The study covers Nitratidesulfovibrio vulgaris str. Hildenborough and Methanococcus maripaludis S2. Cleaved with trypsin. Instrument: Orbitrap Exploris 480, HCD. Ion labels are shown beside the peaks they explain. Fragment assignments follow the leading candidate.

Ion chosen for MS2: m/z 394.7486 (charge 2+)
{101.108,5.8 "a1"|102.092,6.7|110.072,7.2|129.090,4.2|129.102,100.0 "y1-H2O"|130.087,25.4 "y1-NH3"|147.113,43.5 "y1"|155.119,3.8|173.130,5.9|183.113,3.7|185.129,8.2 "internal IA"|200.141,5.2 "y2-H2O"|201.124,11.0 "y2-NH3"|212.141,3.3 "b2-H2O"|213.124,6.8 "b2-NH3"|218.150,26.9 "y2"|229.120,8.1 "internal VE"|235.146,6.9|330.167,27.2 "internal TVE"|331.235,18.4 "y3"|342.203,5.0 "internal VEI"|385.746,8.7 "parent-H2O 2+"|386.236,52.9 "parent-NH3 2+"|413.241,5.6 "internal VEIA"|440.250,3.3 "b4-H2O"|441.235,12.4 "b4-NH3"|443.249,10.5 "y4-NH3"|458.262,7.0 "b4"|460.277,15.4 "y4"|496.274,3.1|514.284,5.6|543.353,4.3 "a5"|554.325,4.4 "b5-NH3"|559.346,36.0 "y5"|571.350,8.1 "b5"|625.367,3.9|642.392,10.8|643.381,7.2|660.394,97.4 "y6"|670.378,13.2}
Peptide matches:
* KTVEIAK [near certain, 99%]
Elemental formula: C35H65N9O11
Precursor error: +2.9 ppm
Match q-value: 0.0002
Protein match: H(2)-forming methylenetetrahydromethanopterin dehydrogenase related protein (hmdII, Q6LWJ3)
Protein positions: 94-100
Observed mass: 787.483 Da
Order taken from the database: none